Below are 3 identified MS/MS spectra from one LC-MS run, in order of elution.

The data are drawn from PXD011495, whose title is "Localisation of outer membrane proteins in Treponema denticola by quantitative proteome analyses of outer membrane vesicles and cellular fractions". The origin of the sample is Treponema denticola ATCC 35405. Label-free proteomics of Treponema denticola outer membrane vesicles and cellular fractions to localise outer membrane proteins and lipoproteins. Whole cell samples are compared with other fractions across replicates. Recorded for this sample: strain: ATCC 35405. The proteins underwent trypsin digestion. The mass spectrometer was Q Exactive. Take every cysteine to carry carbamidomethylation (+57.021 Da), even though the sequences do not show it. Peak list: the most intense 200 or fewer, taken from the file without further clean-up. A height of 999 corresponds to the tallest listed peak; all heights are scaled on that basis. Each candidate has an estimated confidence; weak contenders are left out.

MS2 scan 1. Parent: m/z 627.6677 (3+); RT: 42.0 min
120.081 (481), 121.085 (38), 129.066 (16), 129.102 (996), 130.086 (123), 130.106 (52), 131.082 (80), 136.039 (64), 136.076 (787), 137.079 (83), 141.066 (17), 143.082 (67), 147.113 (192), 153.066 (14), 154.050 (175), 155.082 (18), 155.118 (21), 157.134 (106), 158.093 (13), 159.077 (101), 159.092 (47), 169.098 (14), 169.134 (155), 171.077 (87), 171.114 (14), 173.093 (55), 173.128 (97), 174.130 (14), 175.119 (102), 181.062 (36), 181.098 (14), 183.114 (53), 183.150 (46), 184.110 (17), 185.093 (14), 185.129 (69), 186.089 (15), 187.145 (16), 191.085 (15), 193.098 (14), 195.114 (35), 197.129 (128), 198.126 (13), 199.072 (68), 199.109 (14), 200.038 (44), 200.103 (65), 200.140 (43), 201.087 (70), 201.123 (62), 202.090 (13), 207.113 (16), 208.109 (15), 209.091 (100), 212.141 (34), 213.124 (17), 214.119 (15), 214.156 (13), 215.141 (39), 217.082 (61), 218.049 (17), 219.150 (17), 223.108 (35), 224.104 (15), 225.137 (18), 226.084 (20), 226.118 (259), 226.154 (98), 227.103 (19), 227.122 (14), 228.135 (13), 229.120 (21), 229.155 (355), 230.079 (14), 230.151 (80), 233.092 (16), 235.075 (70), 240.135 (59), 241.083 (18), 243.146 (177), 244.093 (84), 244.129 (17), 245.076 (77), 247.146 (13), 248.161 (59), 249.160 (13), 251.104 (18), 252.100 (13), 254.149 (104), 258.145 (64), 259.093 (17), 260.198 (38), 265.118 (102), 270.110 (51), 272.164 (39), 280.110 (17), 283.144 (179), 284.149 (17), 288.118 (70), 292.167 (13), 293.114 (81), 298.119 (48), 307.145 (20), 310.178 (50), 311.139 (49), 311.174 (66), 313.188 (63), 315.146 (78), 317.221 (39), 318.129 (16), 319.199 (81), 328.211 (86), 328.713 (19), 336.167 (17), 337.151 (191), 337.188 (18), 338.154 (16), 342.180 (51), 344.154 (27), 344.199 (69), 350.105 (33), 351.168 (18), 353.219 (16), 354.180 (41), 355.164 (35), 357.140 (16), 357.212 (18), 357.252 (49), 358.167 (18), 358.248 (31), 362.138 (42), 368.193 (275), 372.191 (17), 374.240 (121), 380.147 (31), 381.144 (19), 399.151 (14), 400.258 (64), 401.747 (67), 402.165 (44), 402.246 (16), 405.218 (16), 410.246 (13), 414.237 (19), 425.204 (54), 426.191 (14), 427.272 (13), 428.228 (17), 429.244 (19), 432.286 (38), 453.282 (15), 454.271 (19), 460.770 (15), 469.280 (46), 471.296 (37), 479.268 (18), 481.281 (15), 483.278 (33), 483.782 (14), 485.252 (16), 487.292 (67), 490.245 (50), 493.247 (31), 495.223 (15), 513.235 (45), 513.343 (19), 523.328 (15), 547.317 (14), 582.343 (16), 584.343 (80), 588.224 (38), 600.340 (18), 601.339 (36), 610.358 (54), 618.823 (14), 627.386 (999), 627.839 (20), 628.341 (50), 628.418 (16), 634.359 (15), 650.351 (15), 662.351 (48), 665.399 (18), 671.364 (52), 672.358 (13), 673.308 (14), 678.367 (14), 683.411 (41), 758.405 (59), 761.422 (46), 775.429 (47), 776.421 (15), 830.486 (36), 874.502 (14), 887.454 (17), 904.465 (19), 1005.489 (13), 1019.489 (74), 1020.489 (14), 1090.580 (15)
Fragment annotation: 120.081 (Imm-F); 121.085 (Imm-F iso1); 136.076 (Imm-Y); 137.079 (Imm-Y iso1); 171.114 (b3-NH3++); 212.141 (b2-H2O+); 213.124 (b2-NH3+); 229.155 (y2+); 230.151 (b2+); 270.110 (int. ESA-H2O); 288.118 (int. ESA); 344.199 (int. PVF); 354.180 (int. ENK-H2O); 357.252 (y3+); 358.248 (b3+); 362.138 (int. YES-H2O); 372.191 (int. ENK); 380.147 (int. YES); 402.165 (int. SAEN); 453.282 (y4-H2O+); 454.271 (y4-NH3+); 469.280 (b4-H2O+); 471.296 (y4+); 487.292 (b4+); 584.343 (b5+); 600.340 (y5+); 601.339 (y5+ iso1); 665.399 (b6-H2O+); 671.364 (y6+); 683.411 (b6+); 758.405 (y7+); 830.486 (b7+); 887.454 (y8+)
Matches:
1) TKKEPVFYESAENKPI as its M+1 isotope | probable

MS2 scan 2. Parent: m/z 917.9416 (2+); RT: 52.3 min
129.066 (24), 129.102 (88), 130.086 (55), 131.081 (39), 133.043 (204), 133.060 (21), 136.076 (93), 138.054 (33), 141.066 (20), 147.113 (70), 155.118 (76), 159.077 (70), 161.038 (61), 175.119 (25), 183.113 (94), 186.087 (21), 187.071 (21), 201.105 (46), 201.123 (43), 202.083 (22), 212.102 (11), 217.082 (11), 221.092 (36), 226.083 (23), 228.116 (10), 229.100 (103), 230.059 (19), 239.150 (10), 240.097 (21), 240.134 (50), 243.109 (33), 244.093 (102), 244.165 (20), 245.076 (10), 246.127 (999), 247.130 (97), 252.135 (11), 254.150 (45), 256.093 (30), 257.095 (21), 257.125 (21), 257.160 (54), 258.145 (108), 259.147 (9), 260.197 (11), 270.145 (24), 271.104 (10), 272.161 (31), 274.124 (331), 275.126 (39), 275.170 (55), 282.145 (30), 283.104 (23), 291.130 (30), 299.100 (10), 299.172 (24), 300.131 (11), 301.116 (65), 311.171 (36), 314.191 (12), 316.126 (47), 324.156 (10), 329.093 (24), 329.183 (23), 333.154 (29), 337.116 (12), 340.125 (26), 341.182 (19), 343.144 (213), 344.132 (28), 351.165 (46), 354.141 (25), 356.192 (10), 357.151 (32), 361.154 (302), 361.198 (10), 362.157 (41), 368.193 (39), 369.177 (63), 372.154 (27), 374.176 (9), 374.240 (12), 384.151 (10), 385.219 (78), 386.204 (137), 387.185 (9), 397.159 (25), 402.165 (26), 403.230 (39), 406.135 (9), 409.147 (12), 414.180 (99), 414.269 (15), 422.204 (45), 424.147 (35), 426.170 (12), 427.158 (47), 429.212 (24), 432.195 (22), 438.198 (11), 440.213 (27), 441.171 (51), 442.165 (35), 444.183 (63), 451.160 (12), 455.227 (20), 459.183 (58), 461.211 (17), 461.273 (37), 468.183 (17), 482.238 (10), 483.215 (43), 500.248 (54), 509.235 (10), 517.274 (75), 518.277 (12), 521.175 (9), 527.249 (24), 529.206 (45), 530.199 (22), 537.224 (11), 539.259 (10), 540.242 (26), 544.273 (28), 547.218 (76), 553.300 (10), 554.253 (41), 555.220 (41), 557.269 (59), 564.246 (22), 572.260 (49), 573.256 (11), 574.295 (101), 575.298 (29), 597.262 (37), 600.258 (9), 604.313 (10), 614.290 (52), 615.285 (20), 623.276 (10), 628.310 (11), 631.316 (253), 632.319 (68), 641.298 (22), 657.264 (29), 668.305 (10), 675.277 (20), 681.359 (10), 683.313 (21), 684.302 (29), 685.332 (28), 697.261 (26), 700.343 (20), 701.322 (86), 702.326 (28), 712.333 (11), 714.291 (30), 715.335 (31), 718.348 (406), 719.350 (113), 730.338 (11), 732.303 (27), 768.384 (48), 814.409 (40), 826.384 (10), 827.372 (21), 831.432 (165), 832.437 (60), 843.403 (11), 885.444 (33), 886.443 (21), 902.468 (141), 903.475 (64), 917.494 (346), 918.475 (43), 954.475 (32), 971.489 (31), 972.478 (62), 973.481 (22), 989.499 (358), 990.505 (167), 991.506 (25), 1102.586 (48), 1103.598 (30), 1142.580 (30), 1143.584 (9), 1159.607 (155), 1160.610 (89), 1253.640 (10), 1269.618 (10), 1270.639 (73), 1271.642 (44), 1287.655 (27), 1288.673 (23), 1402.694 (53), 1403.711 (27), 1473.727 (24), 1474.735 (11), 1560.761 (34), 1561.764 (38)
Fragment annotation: 129.102 (y1-H2O+); 130.086 (y1-NH3+); 131.081 (int. SA-CO); 133.043 (a1+); 141.066 (int. SA-H2O); 147.113 (y1+); 159.077 (int. SA); 183.113 (int. LS-H2O); 186.087 (int. QG); 187.071 (int. AD); 201.123 (int. LS); 202.083 (int. SGG); 243.109 (int. NQ); 244.093 (int. DQ); 246.127 (a2+); 247.130 (a2+ iso1); 254.150 (int. LSA-H2O); 257.125 (int. QQ); 257.160 (y2-H2O+); 258.145 (y2-NH3+); 259.147 (y2-NH3+ iso1); 272.161 (int. LSA); 274.124 (b2+); 275.126 (b2+ iso1); 275.170 (y2+); 299.172 (int. QGI); 300.131 (int. GNQ); 301.116 (int. DQG); 316.126 (int. SGGN); 329.183 (int. GISA); 343.144 (b3-H2O+); 357.151 (int. GGNQ); 361.154 (b3+); 362.157 (b3+ iso1); 372.154 (int. ADQG); 385.219 (y3-H2O+); 386.204 (y3-NH3+); 387.185 (int. LSAD); 403.230 (y3+); 414.180 (b4-H2O+); 432.195 (b4+); 500.248 (y4-NH3+); 517.274 (y4+); 518.277 (y4+ iso1); 529.206 (b5-H2O+); 547.218 (b5+); 557.269 (y5-NH3+); 574.295 (y5+); 575.298 (y5+ iso1); 614.290 (y6-NH3+); 631.316 (y6+); 632.319 (y6+ iso1); 657.264 (b6-H2O+); 675.277 (b6+); 700.343 (y7-H2O+); 701.322 (y7-NH3+); 702.326 (y7-NH3+ iso1); 714.291 (b7-H2O+); 718.348 (y7+); 719.350 (y7+ iso1); 732.303 (b7+); 814.409 (y8-NH3+); 827.372 (b8-H2O+); 831.432 (y8+); 832.437 (y8+ iso1); 885.444 (y9-NH3+); 886.443 (y9-NH3+ iso1); 902.468 (y9+); 903.475 (y9+ iso1); 971.489 (y10-H2O+); 972.478 (y10-NH3+); 973.481 (y10-NH3+ iso1); 989.499 (y10+); 990.505 (y10+ iso1); 991.506 (y10+ iso2); 1102.586 (y11+); 1103.598 (y11+ iso1); 1142.580 (y12-NH3+); 1143.584 (y12-NH3+ iso1); 1159.607 (y12+); 1160.610 (y12+ iso1); 1270.639 (y13-NH3+); 1271.642 (y13-NH3+ iso1); 1287.655 (y13+); 1402.694 (y14+); 1473.727 (y15+); 1474.735 (y15+ iso1); 1560.761 (y16+); 1561.764 (y16+ iso1)
Matches:
1) CLSADQGISALSGGNQQK as its M+1 isotope | confident

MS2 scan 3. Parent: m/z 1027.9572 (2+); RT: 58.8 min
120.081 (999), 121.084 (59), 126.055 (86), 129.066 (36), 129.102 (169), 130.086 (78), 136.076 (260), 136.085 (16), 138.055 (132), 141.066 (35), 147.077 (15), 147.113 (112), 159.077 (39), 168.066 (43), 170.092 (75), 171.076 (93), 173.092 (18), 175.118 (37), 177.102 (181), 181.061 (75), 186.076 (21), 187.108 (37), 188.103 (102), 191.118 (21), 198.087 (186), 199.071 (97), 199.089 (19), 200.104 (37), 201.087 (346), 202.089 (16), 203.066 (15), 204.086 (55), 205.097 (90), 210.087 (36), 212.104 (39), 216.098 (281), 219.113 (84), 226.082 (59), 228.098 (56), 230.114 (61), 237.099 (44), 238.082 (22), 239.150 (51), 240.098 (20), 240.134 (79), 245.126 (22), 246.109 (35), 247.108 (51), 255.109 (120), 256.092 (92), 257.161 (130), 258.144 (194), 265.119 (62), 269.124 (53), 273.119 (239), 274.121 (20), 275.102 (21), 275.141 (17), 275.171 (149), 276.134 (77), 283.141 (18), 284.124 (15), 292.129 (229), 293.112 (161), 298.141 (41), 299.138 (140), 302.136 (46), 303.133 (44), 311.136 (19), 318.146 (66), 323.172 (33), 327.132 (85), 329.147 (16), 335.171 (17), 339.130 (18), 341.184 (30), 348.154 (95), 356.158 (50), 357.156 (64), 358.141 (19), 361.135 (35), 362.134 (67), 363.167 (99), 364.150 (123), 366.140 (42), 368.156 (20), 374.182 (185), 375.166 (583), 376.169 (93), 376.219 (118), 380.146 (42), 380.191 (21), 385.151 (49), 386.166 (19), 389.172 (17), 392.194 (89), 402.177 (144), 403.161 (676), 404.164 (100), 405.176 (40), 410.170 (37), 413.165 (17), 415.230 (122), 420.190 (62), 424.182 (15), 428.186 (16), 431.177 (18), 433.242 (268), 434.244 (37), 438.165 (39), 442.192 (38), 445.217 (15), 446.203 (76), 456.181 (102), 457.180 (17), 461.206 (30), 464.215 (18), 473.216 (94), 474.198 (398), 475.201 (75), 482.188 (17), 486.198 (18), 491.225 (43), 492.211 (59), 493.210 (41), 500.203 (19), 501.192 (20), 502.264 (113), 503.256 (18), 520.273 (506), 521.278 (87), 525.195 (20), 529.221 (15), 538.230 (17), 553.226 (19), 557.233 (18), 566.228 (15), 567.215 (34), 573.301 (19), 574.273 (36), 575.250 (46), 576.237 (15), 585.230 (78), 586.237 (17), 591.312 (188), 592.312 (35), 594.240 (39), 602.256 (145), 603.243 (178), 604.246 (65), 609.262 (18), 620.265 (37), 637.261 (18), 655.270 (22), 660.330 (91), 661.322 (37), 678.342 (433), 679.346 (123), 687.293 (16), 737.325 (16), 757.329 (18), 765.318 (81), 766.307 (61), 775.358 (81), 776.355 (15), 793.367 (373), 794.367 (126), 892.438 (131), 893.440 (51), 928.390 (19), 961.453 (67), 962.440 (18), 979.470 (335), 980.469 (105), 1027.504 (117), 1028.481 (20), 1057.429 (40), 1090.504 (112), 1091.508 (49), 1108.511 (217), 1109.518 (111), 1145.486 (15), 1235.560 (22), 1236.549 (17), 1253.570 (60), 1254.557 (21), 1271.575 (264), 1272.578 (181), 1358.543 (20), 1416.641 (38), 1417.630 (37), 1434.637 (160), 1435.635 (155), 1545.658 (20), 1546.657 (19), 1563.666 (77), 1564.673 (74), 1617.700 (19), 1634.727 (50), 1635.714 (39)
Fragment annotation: 120.081 (Imm-F); 121.084 (Imm-F iso1); 129.102 (y1-H2O+); 130.086 (y1-NH3+); 136.076 (Imm-Y); 141.066 (int. SA-H2O); 147.113 (y1+); 159.077 (int. SA); 173.092 (int. AE-CO); 177.102 (int. GF-CO); 187.108 (int. SV); 188.103 (a2+); 191.118 (int. FA-CO); 198.087 (b2-H2O+); 199.071 (b2-NH3+); 199.089 (b2-H2O+ iso1); 201.087 (int. AE); 202.089 (int. AE iso1); 203.066 (int. DS); 205.097 (int. GF); 212.104 (int. TQ-H2O); 216.098 (b2+); 219.113 (int. FA); 228.098 (int. SAS-H2O); 230.114 (int. TQ); 245.126 (a3+); 246.109 (int. SAS); 255.109 (b3-H2O+); 256.092 (b3-NH3+); 257.161 (y2-H2O+); 258.144 (y2-NH3+); 265.119 (int. EY-CO); 273.119 (b3+); 274.121 (int. SGF-H2O); 275.102 (int. EY-H2O); 275.171 (y2+); 276.134 (int. GFA); 284.124 (int. SVD-H2O); 292.129 (int. SGF); 293.112 (int. EY); 299.138 (int. YY-CO); 302.136 (int. SVD); 303.133 (int. SASG); 327.132 (int. YY); 348.154 (int. FAE); 361.135 (int. DSAS); 362.134 (int. YES-H2O); 363.167 (int. SGFA); 364.150 (int. AEY); 376.219 (y3+); 380.146 (int. YES); 392.194 (a4+); 402.177 (b4-H2O+); 403.161 (b4-NH3+); 404.164 (b4-NH3+ iso1); 405.176 (int. GFAE); 415.230 (y4-H2O+); 420.190 (b4+); 431.177 (int. ESVD); 433.242 (y4+); 434.244 (y4+ iso1); 473.216 (b5-H2O+); 474.198 (b5-NH3+); 475.201 (b5-NH3+ iso1); 491.225 (b5+); 502.264 (y5-H2O+); 520.273 (y5+); 521.278 (y5+ iso1); 573.301 (y6-H2O+); 591.312 (y6+); 592.312 (y6+ iso1); 602.256 (b6-H2O+); 603.243 (b6-NH3+); 604.246 (b6-NH3+ iso1); 620.265 (b6+); 660.330 (y7-H2O+); 678.342 (y7+); 679.346 (y7+ iso1); 765.318 (b7-H2O+); 766.307 (b7-NH3+); 775.358 (y8-H2O+); 776.355 (y8-H2O+ iso1); 793.367 (y8+); 794.367 (y8+ iso1); 892.438 (y9+); 893.440 (y9+ iso1); 928.390 (b8-H2O+); 961.453 (y10-H2O+); 962.440 (y10-NH3+); 979.470 (y10+); 980.469 (y10+ iso1); 1057.429 (b9-H2O+); 1090.504 (y11-H2O+); 1091.508 (y11-H2O+ iso1); 1108.511 (y11+); 1109.518 (y11+ iso1); 1253.570 (y12-H2O+); 1254.557 (y12-NH3+); 1271.575 (y12+); 1272.578 (y12+ iso1); 1358.543 (b12-H2O+); 1416.641 (y13-H2O+); 1434.637 (y13+); 1435.635 (y13+ iso1); 1545.658 (y14-H2O+); 1546.657 (y14-H2O+ iso1); 1617.700 (y15-NH3+); 1634.727 (y15+)
Matches:
1) QSGFAEYYESVDSASGTQK as its M+1 isotope | confident